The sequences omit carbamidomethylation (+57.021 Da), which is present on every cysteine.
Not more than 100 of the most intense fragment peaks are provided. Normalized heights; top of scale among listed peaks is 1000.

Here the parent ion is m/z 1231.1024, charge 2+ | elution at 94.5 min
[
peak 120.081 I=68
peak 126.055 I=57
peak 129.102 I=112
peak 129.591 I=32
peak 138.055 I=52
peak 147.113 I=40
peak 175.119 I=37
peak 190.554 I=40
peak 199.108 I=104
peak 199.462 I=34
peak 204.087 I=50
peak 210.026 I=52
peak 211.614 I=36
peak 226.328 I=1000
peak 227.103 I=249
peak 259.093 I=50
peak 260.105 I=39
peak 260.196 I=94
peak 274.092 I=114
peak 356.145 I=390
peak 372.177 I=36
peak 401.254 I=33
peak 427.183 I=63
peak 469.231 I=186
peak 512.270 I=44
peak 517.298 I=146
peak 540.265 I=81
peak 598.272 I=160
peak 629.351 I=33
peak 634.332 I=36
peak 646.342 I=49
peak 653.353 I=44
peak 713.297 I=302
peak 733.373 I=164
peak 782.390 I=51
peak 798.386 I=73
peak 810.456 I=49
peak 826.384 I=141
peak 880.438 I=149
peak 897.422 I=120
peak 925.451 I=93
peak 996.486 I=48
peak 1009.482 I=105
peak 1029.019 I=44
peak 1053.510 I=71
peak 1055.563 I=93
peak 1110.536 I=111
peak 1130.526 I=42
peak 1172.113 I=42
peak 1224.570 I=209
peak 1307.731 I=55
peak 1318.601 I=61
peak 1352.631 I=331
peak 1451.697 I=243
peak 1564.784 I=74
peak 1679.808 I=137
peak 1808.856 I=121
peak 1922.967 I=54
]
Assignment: LAPEELEDLVQNTEFSEQELK
Confidence: 99%
Elemental formula: C107H169N25O41; Theoretical neutral mass: 2460.1908 Da; Mass error: -0.2 ppm; Bond coverage: 15 of 20; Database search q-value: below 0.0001; Precursor neutral mass: 2460.190 Da
Labelled peaks: y1 +K at 147.113; y2 +L at 260.196; y4 +QE at 517.298; y5 +E at 646.342; y6 +S at 733.373; y7 +F at 880.438; y8 +E at 1009.482; y9 +T at 1110.536; y10 +N at 1224.570; y11 +Q at 1352.631; y12 +V at 1451.697; y13 +L at 1564.784; y14 +D at 1679.808; y15 +E at 1808.856; b5 at 540.265; b6 +L at 653.353; b7 +E at 782.390; b8 +D at 897.422; y1-H2O at 129.102; y19-NH3²⁺ at 1130.526; a5 at 512.270; int(PEE) at 356.145; int(EEL) at 372.177; int(APEE) at 427.183; int(PEEL) at 469.231; int(PEELE) at 598.272; int(PEELED) at 713.297; Imm-F at 120.081

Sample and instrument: In terms of species, the sample is from Rattus norvegicus. The sample: strain: Brown Norway; material: visual cortex; treatment: orchiectomy. The enzyme used for digestion was trypsin. Acquisition instrument: Orbitrap Exploris 480.